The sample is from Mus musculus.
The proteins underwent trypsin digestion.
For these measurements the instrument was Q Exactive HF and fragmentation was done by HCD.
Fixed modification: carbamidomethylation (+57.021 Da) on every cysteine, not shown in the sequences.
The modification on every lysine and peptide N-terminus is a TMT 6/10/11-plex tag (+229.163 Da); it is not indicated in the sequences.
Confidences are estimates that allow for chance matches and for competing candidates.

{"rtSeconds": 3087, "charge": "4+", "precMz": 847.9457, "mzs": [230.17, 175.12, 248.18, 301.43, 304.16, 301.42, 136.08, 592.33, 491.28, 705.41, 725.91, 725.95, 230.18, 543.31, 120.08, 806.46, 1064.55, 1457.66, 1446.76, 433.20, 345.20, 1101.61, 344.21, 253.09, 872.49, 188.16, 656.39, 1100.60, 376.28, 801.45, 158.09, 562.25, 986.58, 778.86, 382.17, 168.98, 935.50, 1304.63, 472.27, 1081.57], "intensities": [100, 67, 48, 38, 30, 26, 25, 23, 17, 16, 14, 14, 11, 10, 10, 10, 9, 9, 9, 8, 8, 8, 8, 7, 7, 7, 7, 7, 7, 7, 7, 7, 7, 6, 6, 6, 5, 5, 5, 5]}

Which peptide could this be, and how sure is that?
GGFTLTEEYDDKQPLTSKEEEER
Estimated confidence: probable

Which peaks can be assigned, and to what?
| m/z | ion |
|---|---|
| 120.08 | imm. F |
| 136.08 | imm. Y |
| 158.09 | y1-NH3 |
| 175.12 | y1 |
| 230.17 | intact tag |
| 304.16 | y2 |
| 344.21 | b2 |
| 433.20 | y3 |
| 491.28 | b3 |
| 562.25 | y4 |
| 592.33 | b4 |
| 705.41 | b5 |
| 806.46 | b6 |
| 935.50 | b7 |
| 1064.55 | b8 |
| 1081.57 | y14++ |
| 1446.76 | y10 |
| 1457.66 | b11 |

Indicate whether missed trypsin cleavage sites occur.
2 missed, following K12 and K18.